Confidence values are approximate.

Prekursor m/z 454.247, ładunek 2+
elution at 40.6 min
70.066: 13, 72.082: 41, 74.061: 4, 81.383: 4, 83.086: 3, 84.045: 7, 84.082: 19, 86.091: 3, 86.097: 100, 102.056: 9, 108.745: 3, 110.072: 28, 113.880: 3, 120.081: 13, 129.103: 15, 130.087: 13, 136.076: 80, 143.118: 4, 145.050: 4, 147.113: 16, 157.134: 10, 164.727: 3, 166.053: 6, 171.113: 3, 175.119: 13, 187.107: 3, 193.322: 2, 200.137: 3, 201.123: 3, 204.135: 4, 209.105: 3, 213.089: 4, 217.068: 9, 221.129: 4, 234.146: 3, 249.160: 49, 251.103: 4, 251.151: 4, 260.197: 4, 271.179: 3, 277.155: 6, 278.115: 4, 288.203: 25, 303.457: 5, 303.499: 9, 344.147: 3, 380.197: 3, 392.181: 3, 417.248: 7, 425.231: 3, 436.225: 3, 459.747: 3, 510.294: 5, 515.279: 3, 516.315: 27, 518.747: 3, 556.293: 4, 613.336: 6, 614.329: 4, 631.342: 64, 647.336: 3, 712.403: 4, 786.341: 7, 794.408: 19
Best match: LYDVEIR
Posterior probability: 50%
Other candidates: LYDVELR - 50%
I/L variants: identical fragment masses.
Annotated peaks for the leading candidate: 175.119 is y1, 288.203 is y2, 417.248 is y3, 516.315 is y4, 631.342 is y5, 794.408 is y6, 277.155 is b2, 392.181 is b3, 271.179 is y2-17, 613.336 is y5-18, 249.160 is a2, 344.147 is internal-DVE, 72.082 is immonium V, 84.045 is immonium E-18, 86.097 is immonium L/I, 102.056 is immonium E, 136.076 is immonium Y

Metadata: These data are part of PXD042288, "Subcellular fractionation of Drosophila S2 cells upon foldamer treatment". Source organism: Drosophila melanogaster. Cells were separated with a subcellular protein fractionation kit with an adapted MNase step, then digested by iST with SP3. Peptides were run on nanoLC C18 with a 50-min gradient and DDA on a Q Exactive HF or Orbitrap Exploris 480. Experimental condition: material: cultured cells; medium: Schneider's Drosophila medium; time: 48 h. Digestion: trypsin. The instrument in this experiment was Q Exactive HF; ions were fragmented by HCD.